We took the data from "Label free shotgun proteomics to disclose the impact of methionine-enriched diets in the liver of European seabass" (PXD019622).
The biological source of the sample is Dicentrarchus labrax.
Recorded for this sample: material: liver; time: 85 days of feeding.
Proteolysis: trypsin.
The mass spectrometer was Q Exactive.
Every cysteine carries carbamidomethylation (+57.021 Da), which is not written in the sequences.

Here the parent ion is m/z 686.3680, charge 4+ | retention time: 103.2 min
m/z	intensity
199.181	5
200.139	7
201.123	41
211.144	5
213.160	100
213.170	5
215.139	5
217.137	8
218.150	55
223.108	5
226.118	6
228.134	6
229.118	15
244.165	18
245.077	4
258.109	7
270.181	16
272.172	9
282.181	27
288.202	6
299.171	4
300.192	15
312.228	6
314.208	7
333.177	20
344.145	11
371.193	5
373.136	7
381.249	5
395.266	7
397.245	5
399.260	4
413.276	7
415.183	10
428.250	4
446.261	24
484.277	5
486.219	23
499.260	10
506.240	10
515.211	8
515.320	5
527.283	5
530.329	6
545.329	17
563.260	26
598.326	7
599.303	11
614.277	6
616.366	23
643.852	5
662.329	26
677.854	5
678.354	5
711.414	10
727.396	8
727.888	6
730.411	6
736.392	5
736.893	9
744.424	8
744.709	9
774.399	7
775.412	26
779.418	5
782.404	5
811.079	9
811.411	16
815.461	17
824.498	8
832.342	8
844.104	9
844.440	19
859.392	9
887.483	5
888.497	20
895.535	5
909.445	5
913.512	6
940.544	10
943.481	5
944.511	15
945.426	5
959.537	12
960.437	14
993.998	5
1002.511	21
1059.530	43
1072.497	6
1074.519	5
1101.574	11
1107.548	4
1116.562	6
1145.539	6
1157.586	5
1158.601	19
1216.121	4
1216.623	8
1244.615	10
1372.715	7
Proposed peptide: VLVSLLTAGRDESDKVDEAQAVLDAK - very high, 99%
Elemental formula: C117H200N32O43
Theoretical neutral mass: 2741.4447 Da
Precursor mass error: -0.7 ppm
Cleavages seen: 14 of 25
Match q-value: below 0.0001
From protein: Annexin (anxa4, A0A8P4KQ98)
Residues: 153-178
Observed mass: 2741.443 Da
Annotated peaks:
m/z 200.14: y2-H2O
m/z 201.12: y2-NH3
m/z 213.16: b2
m/z 218.15: y2
m/z 282.18: int(LVS-H2O)
m/z 299.17: int(QAV)
m/z 300.19: int(LVS)
m/z 312.23: b3
m/z 314.21: int(SLL)
m/z 333.18: y3
m/z 381.25: b4-H2O
m/z 399.26: b4
m/z 413.28: int(LVSL)
m/z 428.25: y4-H2O
m/z 446.26: y4
m/z 545.33: y5
m/z 616.37: y6
m/z 643.85: y12(2+)
m/z 727.40: y7-NH3
m/z 744.42: y7
m/z 811.08: y23(3+)
m/z 811.41: y23(3+)+i
m/z 815.46: y8
m/z 844.10: y24(3+)
m/z 844.44: y24(3+)+i
m/z 944.51: y9
m/z 1059.53: y10
m/z 1107.55: y21-NH3(2+)
m/z 1158.60: y11
m/z 1216.12: y23(2+)
m/z 1216.62: y23(2+)+i
Further peaks fit a co-eluting peptide: DIDAAILVGSM[+15.9949]PR (2+), giving b2 229.12, y2 272.17, b3 344.15, b4 415.18, b5 486.22, y4 506.24, y5 563.26, b6 599.30, y6 662.33, y7 775.41, y8 888.50, y9 959.54